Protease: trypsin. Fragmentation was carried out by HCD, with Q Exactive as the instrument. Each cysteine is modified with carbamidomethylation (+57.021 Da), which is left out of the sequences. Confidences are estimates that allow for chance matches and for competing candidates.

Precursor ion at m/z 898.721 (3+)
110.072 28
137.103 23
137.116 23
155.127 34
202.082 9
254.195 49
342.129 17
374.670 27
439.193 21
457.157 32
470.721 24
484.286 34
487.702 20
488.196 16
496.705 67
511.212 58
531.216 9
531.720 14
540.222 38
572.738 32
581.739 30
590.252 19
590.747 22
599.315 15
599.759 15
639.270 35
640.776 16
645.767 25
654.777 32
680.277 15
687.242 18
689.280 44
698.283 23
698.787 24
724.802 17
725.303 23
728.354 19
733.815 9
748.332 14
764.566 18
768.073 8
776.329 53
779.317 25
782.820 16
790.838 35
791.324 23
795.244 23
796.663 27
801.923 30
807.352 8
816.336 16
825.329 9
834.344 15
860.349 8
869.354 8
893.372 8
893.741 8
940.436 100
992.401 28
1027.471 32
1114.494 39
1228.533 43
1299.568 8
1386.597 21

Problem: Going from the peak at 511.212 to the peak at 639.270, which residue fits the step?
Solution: Spacing 128.058 -> glutamine (Q), residue mass 128.059.

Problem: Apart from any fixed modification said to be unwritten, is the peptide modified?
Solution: Yes, it has a heavy SILAC label on R3 and a heavy SILAC label on K24.

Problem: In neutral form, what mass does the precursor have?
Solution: A neutral mass of 2693.141 Da follows from (m/z − 1.00728) × 3.

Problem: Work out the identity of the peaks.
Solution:
155.127	y1 +K[+8.0142]
254.195	y2 +V
484.286	y4 +TE
599.315	y5 +D
728.354	y6 +E
940.436	y8 +PD
470.721	y8^2+
1027.471	y9 +S
1114.494	y10 +S
1228.533	y11 +N
1299.568	y12 +A
1386.597	y13 +S
511.212	b4
639.270	b5 +Q
776.329	b6 +H
439.193	b7^2+ +T
992.401	b8 +D
496.705	b8^2+
540.222	b9^2+ +S
590.747	b10^2+ +T
654.777	b11^2+ +Q
698.283	b12^2+ +S
733.815	b13^2+ +A
790.838	b14^2+ +N
834.344	b15^2+ +S
137.116	y1-18
860.349	b7-17
487.702	b8-18^2+
488.196	b8-17^2+
531.216	b9-18^2+
581.739	b10-18^2+
645.767	b11-18^2+
689.280	b12-18^2+
724.802	b13-18^2+
725.303	b13-17^2+
825.329	b15-18^2+
869.354	b16-17^2+
202.082	a2
748.332	a6
342.129	internal-PDE
457.157	internal-PDED
687.242	internal-PDEDTE
110.072	imm H
698.787	b12^2+ M+1

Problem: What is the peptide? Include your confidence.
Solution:
* NDR[+10.0083]DQHTDSTQSANSSPDEDTEVK[+8.0142], 99%

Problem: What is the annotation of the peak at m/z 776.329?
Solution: mz=776.329; ion=b6; description=the first 6 residues (NDRDQH), charge 1+

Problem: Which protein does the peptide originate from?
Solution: Histone-lysine N-methyltransferase 2A (KMT2A, Q03164), residues 2377 to 2400.

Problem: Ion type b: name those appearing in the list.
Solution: b4, b5, b6, b7, b8, b9, b10, b11, b12, b13, b14 and b15.

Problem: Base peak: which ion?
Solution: m/z 940.436 represents y8, namely the last 8 residues (PDEDTEVK), charge 1+.